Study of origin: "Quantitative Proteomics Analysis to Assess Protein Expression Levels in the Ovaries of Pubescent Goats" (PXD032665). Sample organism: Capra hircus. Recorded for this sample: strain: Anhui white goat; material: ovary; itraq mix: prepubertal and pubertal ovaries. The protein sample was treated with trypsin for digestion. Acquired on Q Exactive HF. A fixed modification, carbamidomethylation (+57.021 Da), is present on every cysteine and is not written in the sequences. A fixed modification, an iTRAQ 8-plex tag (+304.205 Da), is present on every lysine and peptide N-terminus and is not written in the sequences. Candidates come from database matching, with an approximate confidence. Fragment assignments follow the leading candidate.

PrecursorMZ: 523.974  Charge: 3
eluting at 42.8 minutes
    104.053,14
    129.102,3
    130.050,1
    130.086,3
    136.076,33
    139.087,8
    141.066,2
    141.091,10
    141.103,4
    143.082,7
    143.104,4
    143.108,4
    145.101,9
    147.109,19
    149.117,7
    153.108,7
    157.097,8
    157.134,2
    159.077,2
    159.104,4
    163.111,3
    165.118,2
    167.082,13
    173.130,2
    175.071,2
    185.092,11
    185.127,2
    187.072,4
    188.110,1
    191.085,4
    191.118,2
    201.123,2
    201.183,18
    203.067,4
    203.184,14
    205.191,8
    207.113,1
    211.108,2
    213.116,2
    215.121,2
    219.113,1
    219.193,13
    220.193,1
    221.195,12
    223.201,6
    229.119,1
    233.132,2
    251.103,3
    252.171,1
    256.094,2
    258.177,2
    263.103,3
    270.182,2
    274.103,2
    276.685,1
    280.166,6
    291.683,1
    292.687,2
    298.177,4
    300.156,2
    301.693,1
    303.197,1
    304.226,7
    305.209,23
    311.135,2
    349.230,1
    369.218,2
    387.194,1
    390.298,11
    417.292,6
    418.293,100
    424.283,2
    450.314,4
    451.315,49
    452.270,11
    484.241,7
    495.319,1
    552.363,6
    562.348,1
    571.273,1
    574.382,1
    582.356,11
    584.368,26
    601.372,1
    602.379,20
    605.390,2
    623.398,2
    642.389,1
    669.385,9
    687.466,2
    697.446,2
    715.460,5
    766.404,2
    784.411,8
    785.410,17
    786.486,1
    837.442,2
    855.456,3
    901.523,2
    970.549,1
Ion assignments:
* 104.053 = Imm-M
* 274.103 = internal ADS
* 280.166 = internal PSL-H2O
* 291.683 = y2++
* 298.177 = internal PSL
* 300.156 = internal LAD
* 305.209 = tag ion
* 390.298 = a1
* 418.293 = b1
* 451.315 = y1
* 574.382 = a3
* 582.356 = y2
* 584.368 = b3-H2O
* 602.379 = b3
* 669.385 = y3
* 687.466 = a4
* 697.446 = b4-H2O
* 715.460 = b4
* 766.404 = y4-H2O
* 784.411 = y4
* 837.442 = y5-H2O
* 855.456 = y5
* 901.523 = b6
* 970.549 = b7-H2O
Candidates:
- IPSLADSMK, probability 99%
Formula: C55[13C]14H120N16[15N]2O20S
Theoretical neutral mass: 1568.9057 Da
Backbone bonds with an ion: 7 of 8
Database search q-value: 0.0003
Stretches of unproven order: P2-S3